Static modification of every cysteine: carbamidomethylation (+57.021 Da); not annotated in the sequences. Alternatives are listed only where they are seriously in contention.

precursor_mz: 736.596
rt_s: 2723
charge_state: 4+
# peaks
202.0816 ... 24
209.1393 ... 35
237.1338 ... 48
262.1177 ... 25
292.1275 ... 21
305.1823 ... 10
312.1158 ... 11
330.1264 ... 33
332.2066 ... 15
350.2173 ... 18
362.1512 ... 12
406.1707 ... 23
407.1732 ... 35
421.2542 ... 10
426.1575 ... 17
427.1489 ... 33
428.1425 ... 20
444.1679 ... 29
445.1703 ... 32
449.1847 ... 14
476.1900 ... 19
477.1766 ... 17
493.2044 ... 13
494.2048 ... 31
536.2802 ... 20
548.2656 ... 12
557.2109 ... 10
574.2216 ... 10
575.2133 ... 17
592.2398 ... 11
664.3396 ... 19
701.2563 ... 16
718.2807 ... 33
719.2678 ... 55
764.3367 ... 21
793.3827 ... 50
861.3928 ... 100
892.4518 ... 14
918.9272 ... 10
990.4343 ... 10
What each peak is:
y3 +ASK 305.1823
y5 +NE 548.2656
y7 +SE 764.3367
y8 +P 861.3928
y9 +E 990.4343
b2 +HV 237.1338
b3 +I 350.2173
b4 +A 421.2542
b5 +D 536.2802
b6 +Q 664.3396
b7 +E 793.3827
b8 +V 892.4518
b3-18 332.2066
b16-18(2+) 918.9272
a2 209.1393
internal ADQE 444.1679
Top hit: HVIADQEVM[Oxidation]ETNRVESVEPSENEASK
Chance of being right: 0.90
Monoisotopic mass: 2942.3564 Da | Species: Homo sapiens | Measured neutral mass: 2942.355 Da | Order not shown by the fragments: H1-V2, M9-V17, S20-E21, N22-E23, A24-K26

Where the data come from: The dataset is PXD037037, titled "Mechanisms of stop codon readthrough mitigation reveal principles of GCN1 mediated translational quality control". Organisms in this study: Caenorhabditis elegans and Homo sapiens. Protease for the digest: trypsin. Spectra were recorded on Q Exactive HF using HCD fragmentation.